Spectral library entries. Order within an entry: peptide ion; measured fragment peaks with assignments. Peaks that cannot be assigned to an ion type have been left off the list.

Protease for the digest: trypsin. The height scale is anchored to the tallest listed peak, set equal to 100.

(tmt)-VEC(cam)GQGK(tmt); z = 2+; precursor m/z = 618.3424
	230.169 | 100 (cleaved tag)
	329.237 | 20 (b1+)
	433.291 | 13 (y2+)
	458.275 | 23 (b2+)
	609.336 | 36 (precursor-H2O++)
	647.340 | 17 (a4+)
	675.333 | 13 (b4+)
	778.408 | 61 (y5+)
	803.391 | 32 (b5+)
	860.410 | 18 (b6+)
	907.446 | 77 (y6+)
Reliability: fairly confident

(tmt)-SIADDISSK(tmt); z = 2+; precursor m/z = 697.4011
	230.170 | 100 (cleaved tag)
	289.205 | 10 (a1+)
	317.201 | 9 (b1+)
	402.290 | 6 (a2+)
	430.285 | 13 (b2+)
	501.324 | 14 (b3+)
	550.339 | 16 (y3+)
	616.346 | 47 (b4+)
	663.422 | 47 (y4+)
	688.394 | 9 (precursor-H2O++)
	688.890 | 11 (precursor-NH3++)
	731.374 | 53 (b5+)
	778.448 | 34 (y5+)
	844.456 | 21 (b6+)
	893.481 | 21 (y6+)
	931.484 | 7 (b7+)
	964.513 | 22 (y7+)
	1018.517 | 12 (b8+)
Reliability: confident

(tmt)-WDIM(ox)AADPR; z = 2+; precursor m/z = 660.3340
	158.090 | 16 (y1-NH3+)
	175.118 | 100 (y1+)
	230.168 | 20 (cleaved tag)
	255.142 | 12 (y2-NH3+)
	272.171 | 77 (y2+)
	531.272 | 18 (b2+)
	616.367 | 19 (a3+)
	628.337 | 21 (precursor-CH4SO++)
	644.358 | 5 (b3+)
	869.464 | 7 (b6-CH4SO+)
	904.417 | 5 (y8+)
	933.466 | 6 (b6+)
	984.495 | 64 (b7-CH4SO+)
	1048.490 | 34 (b7+)
Reliability: confident

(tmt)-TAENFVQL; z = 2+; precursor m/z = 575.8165
	120.079 | 100 (F immonium)
	132.101 | 21 (y1+)
	228.135 | 2 (int VQ)
	230.169 | 5 (cleaved tag)
	242.149 | 13 (y2-H2O+)
	243.135 | 16 (y2-NH3+)
	260.160 | 3 (y2+)
	331.215 | 3 (b1+)
	359.226 | 1 (y3+)
	374.260 | 1 (a2+)
	402.255 | 4 (b2+)
	503.300 | 3 (a3+)
	531.296 | 16 (b3+)
	617.343 | 10 (a4+)
	645.338 | 73 (b4+)
	764.412 | 29 (a5+)
	775.383 | 2 (b5-NH3+)
	792.405 | 65 (b5+)
	863.480 | 7 (a6+)
	874.446 | 1 (b6-NH3+)
	891.476 | 22 (b6+)
Reliability: confident

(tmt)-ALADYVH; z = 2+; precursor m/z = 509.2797
	110.071 | 50 (H immonium)
	136.075 | 34 (Y immonium)
	156.076 | 100 (y1+)
	157.133 | 3 (int LA-CO)
	185.128 | 2 (int LA)
	230.170 | 7 (cleaved tag)
	255.143 | 2 (y2+)
	273.211 | 1 (a1+)
	301.206 | 5 (b1+)
	386.296 | 1 (a2+)
	414.288 | 5 (b2+)
	485.323 | 4 (b3+)
	600.353 | 47 (b4+)
	735.419 | 8 (a5+)
	763.416 | 18 (b5+)
	834.487 | 4 (a6+)
	862.483 | 3 (b6+)
Reliability: confident

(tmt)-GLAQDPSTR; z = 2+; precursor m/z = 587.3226
	157.096 | 5 (int PS-CO)
	158.091 | 14 (y1-NH3+)
	161.090 | 3 (int ST-CO)
	167.082 | 3 (int PS-H2O)
	175.119 | 38 (y1+)
	185.091 | 8 (int PS)
	189.085 | 6 (int ST)
	230.169 | 10 (cleaved tag)
	287.190 | 4 (b1+)
	372.277 | 3 (a2+)
	400.276 | 8 (b2+)
	442.238 | 3 (y4-H2O+)
	443.222 | 9 (y4-NH3+)
	460.248 | 82 (y4+)
	471.309 | 9 (b3+)
	578.314 | 6 (precursor-H2O++)
	599.366 | 10 (b4+)
	697.369 | 3 (b5-NH3+)
	714.394 | 100 (b5+)
	774.375 | 5 (y7+)
	898.472 | 3 (b7+)
Reliability: confident